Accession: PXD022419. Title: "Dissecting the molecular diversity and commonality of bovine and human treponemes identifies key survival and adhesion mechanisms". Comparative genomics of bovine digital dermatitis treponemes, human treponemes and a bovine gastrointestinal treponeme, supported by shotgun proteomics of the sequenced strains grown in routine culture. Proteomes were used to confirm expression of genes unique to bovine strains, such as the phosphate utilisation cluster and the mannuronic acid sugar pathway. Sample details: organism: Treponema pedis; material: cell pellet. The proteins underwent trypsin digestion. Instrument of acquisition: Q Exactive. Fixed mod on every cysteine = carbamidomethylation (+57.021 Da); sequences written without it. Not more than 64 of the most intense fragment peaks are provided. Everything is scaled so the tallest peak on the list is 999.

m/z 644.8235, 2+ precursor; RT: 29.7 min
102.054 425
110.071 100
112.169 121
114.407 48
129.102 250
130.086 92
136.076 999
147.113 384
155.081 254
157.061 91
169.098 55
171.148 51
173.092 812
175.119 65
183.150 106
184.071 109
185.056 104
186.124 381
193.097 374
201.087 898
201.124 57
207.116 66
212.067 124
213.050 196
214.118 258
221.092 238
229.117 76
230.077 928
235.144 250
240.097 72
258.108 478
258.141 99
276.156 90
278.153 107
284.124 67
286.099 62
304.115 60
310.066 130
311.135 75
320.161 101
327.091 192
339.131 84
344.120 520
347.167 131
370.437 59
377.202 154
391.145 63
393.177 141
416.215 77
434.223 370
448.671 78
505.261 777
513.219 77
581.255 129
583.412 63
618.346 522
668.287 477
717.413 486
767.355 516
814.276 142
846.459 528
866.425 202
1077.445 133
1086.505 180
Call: NDNVEVIAGTEK 99%
Formula: C53H89N15O22; Intensity explained: 43%; Backbone bonds with an ion: 10 of 11; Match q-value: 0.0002; Residues whose order the peaks leave open: N1-D2
Identified fragments:
m/z 230.077: b2+
m/z 505.261: y5+
m/z 846.459: y8+
m/z 618.346: y6+
m/z 344.120: b3+
m/z 767.355: b7-NH3+
m/z 717.413: y7+
m/z 102.054: imm(E)
m/z 147.113: y1+
m/z 434.223: y4+
m/z 129.102: y1-H2O+
m/z 213.050: b2-NH3+
m/z 327.091: b3-NH3+
m/z 377.202: y3+
m/z 212.067: b2-H2O+
m/z 130.086: y1-NH3+
m/z 276.156: y2+
m/z 416.215: y4-H2O+